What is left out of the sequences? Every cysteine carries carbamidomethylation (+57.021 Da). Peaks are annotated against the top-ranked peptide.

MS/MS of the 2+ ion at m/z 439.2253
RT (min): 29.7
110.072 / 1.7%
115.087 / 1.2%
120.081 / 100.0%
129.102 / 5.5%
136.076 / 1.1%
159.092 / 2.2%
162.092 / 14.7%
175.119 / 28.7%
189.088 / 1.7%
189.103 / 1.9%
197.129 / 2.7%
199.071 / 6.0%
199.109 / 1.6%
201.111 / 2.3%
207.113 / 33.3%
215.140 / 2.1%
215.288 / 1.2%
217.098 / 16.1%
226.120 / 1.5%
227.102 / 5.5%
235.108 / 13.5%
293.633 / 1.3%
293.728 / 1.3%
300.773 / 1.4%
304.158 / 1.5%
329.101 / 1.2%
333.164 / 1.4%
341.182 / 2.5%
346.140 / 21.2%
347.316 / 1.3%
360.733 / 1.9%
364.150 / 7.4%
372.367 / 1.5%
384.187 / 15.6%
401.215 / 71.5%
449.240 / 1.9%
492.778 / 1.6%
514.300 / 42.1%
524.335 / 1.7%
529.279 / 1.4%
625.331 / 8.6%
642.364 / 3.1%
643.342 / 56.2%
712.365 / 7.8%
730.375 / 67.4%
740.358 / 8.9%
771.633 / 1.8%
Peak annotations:
y_1 +R: 175.119
y_3 +PQ[Deamidated]: 401.215
y_4 +I: 514.300
y_5 +E: 643.342
y_6 +S: 730.375
b_2 +FS: 235.108
b_3 +E: 364.150
y_3-NH3: 384.187
y_5-H2O: 625.331
y_6-H2O: 712.365
b_2-H2O: 217.098
b_3-H2O: 346.140
a_2: 207.113
int(PQ[Deamidated]-CO): 199.109
int(PQ[Deamidated]): 227.102
imm. F: 120.081
Peptide call: FSEIPQ[Deamidated]R, probability 0.99
Mods: deamidation on Q6
Elemental formula: C39H60N10O13
Precursor mass error: +2.2 ppm
Matched intensity: 86%
Cleavages seen: 5 of 6
Neutral mass: 876.436 Da

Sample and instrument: The origin of the sample is Homo sapiens. Digested with trypsin. The fragments were produced by HCD.